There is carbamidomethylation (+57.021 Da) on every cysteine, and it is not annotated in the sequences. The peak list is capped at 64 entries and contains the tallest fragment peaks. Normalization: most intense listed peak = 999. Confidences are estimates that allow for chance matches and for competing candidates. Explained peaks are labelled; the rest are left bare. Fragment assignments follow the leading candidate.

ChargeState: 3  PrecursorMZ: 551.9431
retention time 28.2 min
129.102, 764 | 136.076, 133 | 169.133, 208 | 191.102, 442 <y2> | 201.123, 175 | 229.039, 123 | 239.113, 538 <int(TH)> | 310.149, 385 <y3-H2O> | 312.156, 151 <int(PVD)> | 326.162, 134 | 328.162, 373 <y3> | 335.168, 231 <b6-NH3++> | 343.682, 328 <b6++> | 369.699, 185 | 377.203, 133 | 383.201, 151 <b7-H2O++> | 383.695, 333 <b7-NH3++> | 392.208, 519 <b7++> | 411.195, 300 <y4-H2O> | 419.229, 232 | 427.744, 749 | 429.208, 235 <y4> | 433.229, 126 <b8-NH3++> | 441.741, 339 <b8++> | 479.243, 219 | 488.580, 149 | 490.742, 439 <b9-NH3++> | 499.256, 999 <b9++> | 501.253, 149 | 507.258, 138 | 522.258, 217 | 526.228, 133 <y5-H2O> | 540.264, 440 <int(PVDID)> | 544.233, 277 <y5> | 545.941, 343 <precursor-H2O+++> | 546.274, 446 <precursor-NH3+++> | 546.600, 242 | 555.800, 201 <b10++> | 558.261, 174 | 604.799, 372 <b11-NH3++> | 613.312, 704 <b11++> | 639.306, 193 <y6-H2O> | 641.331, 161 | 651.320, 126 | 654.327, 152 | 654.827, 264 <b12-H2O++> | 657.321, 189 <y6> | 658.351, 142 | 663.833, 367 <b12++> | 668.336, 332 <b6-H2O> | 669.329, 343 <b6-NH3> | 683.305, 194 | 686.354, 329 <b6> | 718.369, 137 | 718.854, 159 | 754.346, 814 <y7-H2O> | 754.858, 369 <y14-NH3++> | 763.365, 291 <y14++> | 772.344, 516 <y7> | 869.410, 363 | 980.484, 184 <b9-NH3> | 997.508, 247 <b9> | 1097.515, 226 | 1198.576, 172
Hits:
* KGERQSPVDIDTHTA, almost certain
Monoisotopic mass: 1652.8118 Da
Mass error: -2.6 ppm
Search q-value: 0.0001
Source protein: Carbonic anhydrase 2 (CA2, P00918)
Position in protein: 24-38
Taxon: Homo sapiens

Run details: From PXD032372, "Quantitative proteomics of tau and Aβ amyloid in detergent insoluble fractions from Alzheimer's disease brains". Source organism: Homo sapiens. Enzyme: Lys-N. Instrument used: Orbitrap Eclipse. Fragmentation used: HCD.